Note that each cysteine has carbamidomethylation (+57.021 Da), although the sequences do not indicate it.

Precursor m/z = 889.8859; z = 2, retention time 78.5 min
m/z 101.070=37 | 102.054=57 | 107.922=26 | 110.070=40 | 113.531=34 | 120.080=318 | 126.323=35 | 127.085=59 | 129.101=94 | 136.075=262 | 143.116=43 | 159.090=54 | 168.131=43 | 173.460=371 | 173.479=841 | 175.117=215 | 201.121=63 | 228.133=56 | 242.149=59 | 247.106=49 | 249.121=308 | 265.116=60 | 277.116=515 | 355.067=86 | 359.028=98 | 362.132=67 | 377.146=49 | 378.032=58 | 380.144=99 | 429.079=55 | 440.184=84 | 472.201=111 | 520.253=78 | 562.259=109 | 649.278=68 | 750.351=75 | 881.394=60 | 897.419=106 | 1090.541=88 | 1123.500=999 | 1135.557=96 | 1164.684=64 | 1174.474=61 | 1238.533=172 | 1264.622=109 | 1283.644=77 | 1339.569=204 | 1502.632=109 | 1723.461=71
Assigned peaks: 175.117 is y1 +R, 520.253 is y4 +MVD, 750.351 is y6 +TE, 897.419 is y7 +F, 1123.500 is y9 +PE, 562.259 is y9^2, 1238.533 is y10 +D, 1339.569 is y11 +T, 1502.632 is y12 +Y, 277.116 is b2 +FE, 440.184 is b3 +Y, 249.121 is a2, 247.106 is YT-H2O internal, 265.116 is YT internal, 362.132 is YTD-H2O internal, 380.144 is YTD internal, 102.054 is imm(E), 120.080 is imm(F), 136.075 is imm(Y)
Proposed sequence: FEYTDPEFTEMVDR [high, 99%]
PTMs: none; Theoretical neutral mass: 1777.7505 Da; Precursor mass error: +3.8 ppm; Bond coverage: 8 of 13

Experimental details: The sample was prepared from Labeo rohita. Sample details: material: intestine tissue; treatment: vehicle (PBS injection); time: 48 hours post infection. Digested with trypsin. The fragmentation method was HCD, and the measurements were made on Orbitrap Fusion.